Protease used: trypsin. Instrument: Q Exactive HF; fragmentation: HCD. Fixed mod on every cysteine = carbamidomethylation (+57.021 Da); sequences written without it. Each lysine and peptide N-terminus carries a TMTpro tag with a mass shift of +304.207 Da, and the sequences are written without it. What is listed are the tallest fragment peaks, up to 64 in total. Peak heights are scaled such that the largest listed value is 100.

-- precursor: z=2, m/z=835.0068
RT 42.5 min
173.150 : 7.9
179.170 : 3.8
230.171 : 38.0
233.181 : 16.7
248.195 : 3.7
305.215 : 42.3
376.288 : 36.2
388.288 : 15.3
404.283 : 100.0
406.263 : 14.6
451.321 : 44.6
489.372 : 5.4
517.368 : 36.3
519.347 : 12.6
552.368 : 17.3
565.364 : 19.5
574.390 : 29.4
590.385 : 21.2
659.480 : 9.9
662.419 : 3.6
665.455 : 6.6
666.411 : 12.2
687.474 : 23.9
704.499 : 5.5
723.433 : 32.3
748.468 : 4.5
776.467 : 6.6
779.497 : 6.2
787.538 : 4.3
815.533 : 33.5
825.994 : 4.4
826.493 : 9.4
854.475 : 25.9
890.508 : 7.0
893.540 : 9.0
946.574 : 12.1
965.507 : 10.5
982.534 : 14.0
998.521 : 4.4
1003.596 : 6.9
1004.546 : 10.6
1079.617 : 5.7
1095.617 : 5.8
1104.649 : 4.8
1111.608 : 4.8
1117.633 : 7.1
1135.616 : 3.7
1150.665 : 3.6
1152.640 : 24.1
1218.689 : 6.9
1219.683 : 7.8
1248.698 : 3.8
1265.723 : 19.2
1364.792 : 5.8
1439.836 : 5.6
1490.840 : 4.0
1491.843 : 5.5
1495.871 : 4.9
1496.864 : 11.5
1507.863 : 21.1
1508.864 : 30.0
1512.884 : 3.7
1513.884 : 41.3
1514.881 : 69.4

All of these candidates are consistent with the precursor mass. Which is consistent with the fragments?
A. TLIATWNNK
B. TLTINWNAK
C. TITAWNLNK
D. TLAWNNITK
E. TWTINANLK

The answer is TLAWNNITK, option D.

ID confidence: high
Interpreted peaks:
intact tag 305.215
b1 406.263
y1 451.321
b2 519.347
y2 552.368
b3 590.385
y3 665.455
a4 748.468
b4 776.467
y4 779.497
parent-H2O²⁺ 825.994
parent-NH3²⁺ 826.493
b5 890.508
y5 893.540
b6 1004.546
y6 1079.617
b7 1117.633
y7 1150.665
b8 1218.689
b8 isotope 1219.683